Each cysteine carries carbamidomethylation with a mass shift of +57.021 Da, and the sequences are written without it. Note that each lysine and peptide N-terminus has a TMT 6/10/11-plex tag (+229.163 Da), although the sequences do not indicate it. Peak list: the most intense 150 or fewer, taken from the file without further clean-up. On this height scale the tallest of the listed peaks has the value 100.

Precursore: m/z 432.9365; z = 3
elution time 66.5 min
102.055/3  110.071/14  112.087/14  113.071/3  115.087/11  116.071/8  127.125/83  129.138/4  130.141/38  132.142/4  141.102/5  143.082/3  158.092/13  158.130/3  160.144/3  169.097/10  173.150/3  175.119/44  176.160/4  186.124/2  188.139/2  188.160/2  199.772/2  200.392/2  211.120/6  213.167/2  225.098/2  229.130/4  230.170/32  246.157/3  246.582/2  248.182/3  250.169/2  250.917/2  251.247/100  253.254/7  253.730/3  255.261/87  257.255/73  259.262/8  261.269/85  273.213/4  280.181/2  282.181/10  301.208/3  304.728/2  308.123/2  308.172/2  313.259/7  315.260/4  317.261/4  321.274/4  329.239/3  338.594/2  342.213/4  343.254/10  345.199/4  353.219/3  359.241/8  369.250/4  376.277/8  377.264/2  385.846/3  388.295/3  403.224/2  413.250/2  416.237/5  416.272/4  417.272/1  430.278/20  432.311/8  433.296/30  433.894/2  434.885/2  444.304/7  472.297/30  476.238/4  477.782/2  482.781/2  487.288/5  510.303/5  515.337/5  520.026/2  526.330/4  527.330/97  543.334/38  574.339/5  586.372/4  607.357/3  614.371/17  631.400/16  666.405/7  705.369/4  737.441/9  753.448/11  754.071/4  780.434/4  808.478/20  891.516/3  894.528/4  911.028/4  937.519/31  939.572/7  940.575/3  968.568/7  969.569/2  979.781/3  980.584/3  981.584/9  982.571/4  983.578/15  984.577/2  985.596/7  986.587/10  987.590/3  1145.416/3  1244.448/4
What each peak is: y1 +R 175.119, y2 +A 246.157, y3 +L 359.241, y4 +A 430.278, y5 +P 527.330, y9++ 477.782, b1 +L 343.254, b2 +E 472.297, b3 +A 543.334, b4 +A 614.371, b8++ 526.330, y1-NH3 158.092, y2-NH3 229.130, y5-NH3 510.303, y6-NH3 666.405, y7-NH3 737.441, y8-NH3 808.478, y9-NH3 937.519, b5-NH3 753.448, a1 315.260, a2 444.304, a3 515.337, internal-PAL 282.181, internal-PALA 353.219, immonium E 102.055, immonium R-NH3 112.087, intact tag 230.170, tag reporter 127.125, tag reporter 129.138, tag reporter 130.141
Match: LEAARPALAR
Conf.: 99%
Could also be: none in contention
Mods: only the fixed ones
Elemental formula: C54[13C]4H102N17[15N]O15
Theoretical neutral mass: 1295.7877 Da
Error: +0.0 ppm
Matched intensity: 44%
Backbone bonds with an ion: 9 of 9
Species: Mytilus galloprovincialis
Order not shown by the fragments: none

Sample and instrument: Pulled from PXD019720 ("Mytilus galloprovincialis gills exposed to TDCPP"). Sample species: Mytilus galloprovincialis. Experimental condition: run type: fraction series; material: gills; mixed conditions: control, solvent control (acetone) and TDCPP 10 µg/L at 7 and 28 days; extract: high pH reversed-phase peptide fraction; fraction: fraction 6. Digestion protease: trypsin. For these measurements the instrument was LTQ Orbitrap Elite.